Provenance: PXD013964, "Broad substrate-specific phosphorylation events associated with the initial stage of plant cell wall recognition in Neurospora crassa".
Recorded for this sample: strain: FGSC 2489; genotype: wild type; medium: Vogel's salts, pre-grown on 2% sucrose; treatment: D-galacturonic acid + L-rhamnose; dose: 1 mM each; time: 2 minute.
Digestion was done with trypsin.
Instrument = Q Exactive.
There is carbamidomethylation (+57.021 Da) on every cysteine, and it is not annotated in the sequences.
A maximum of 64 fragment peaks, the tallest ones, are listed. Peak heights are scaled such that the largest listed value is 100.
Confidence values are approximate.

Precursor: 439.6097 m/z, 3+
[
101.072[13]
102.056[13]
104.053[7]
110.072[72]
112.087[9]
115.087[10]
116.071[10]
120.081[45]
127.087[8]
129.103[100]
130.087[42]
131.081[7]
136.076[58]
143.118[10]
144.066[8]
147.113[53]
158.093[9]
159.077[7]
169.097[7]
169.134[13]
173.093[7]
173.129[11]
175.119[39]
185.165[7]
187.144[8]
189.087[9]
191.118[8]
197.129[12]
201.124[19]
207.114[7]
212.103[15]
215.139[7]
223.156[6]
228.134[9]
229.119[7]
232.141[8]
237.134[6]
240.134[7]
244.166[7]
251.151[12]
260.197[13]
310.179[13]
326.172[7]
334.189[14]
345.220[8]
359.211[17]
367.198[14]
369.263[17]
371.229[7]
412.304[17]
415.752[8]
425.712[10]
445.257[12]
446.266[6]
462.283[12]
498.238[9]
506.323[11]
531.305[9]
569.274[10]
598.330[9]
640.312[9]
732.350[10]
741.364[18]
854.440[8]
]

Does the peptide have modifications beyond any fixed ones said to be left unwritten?
Negative.

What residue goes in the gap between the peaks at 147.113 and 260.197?
Delta = 113.084; match: leucine or isoleucine (L/I) (residue mass 113.084).

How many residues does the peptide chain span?
11 residues long.

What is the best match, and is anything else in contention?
{"IVRHPNIVQLK": "99%"}

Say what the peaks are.
Q immonium 101.072
H immonium 110.072
R-17 immonium 112.087
y1-18 129.103
y1-17 130.087
y1 147.113
a2 185.165
y4^2+ 244.166
y2 260.197
b6^2+ 359.211
b3 369.263
y3-17 371.229
b7^2+ 415.752
b4 506.323

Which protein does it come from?
Protein kinase gsk3 (prk-1, V5ILY7), residues 82 to 92.